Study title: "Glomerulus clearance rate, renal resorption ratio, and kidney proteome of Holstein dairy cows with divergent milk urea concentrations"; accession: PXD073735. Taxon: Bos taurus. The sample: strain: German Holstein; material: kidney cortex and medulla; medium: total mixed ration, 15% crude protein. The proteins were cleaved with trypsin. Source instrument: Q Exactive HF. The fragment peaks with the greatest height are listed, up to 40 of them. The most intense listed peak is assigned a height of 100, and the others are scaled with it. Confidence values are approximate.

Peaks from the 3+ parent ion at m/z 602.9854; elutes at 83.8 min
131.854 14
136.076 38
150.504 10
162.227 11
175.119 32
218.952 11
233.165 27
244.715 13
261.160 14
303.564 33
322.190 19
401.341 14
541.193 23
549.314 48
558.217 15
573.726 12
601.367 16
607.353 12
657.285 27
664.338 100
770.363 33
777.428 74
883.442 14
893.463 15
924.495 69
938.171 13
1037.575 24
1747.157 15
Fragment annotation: 175.12 [y1] | 322.19 [y2] | 549.31 [y4] | 664.34 [y5] | 777.43 [y6] | 924.50 [y7] | 1037.58 [y8] | 558.22 [b5] | 657.29 [b6] | 770.36 [b7] | 883.44 [b8] | 541.19 [b5-NH3] | 233.17 [internal LF-CO] | 261.16 [internal LF]
Top hit: QEGQDVLLFIDNIFR (confidence 99%)
Mods: none; Formula: C82H127N21O25; Mass error: +1.8 ppm; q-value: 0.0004; Neutral mass: 1805.934 Da; Cleavage: one end was not made by the enzyme; Order not shown by the fragments: Q1-D5, N12-I13